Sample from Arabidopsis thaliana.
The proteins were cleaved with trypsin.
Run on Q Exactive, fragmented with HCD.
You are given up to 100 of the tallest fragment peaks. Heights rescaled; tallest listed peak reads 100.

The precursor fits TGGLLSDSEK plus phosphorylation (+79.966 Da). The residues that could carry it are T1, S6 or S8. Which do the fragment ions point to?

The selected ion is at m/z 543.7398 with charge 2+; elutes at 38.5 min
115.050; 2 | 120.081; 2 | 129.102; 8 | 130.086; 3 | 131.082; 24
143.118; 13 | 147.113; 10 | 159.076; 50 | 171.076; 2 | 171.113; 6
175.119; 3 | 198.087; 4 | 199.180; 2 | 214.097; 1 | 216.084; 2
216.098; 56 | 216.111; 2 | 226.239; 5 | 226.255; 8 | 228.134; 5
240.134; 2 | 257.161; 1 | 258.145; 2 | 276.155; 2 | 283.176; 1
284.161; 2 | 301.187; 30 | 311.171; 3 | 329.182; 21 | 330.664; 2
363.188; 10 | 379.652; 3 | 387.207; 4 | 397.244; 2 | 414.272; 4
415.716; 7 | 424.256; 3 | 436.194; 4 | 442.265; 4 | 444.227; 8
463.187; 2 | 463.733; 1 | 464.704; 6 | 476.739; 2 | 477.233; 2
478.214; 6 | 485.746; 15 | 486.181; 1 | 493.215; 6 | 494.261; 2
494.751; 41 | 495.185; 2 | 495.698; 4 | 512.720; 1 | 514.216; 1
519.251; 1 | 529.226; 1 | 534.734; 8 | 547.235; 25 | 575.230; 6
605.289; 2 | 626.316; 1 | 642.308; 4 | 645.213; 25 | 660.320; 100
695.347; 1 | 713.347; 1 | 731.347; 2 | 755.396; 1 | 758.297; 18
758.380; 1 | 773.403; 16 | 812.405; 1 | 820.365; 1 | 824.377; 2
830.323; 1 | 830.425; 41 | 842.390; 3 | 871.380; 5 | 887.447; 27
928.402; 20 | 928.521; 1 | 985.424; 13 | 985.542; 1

ion(s): y(3) at 363.188 and y(4) at 478.214 | fits: S6 | does not fit: S8. The ions b(2) at 159.076, b(3) at 216.098 and y(5) at 645.213 fit S6 and not T1. The modification is on S6: TGGLLS(ph)DSEK.

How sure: very strong, 99%
Ions assigned:
int. GG	115.05
y(1)-H2O	129.10
y(1)-NH3	130.09
a(2)	131.08
int. GL-CO	143.12
y(1)	147.11
b(2)	159.08
int. GL	171.11
b(3)-H2O	198.09
b(3)	216.10
int. GGL	228.13
y(2)-H2O	258.15
y(2)	276.16
a(4)	301.19
b(4)-H2O	311.17
b(4)	329.18
y(6)-H3PO4(2+)	330.66
y(3)	363.19
y(6)(2+)	379.65
y(7)-H3PO4(2+)	387.21
a(5)	414.27
y(8)-H3PO4(2+)	415.72
b(5)-H2O	424.26
y(7)(2+)	436.19
b(5)	442.27
y(9)-H3PO4(2+)	444.23
y(8)(2+)	464.70
y(4)	478.21
y(9)(2+)	493.22
p-H3PO4(2+)	494.75
p-H2O(2+)	534.73
y(5)-H3PO4	547.24
b(7)-H3PO4	626.32
y(5)	645.21
y(6)-H3PO4	660.32
b(8)-H3PO4	713.35
y(6)	758.30
y(7)-H3PO4	773.40
y(8)-H3PO4	830.43
b(9)-H3PO4	842.39
y(7)	871.38
y(9)-H3PO4	887.45
y(8)	928.40
y(9)	985.42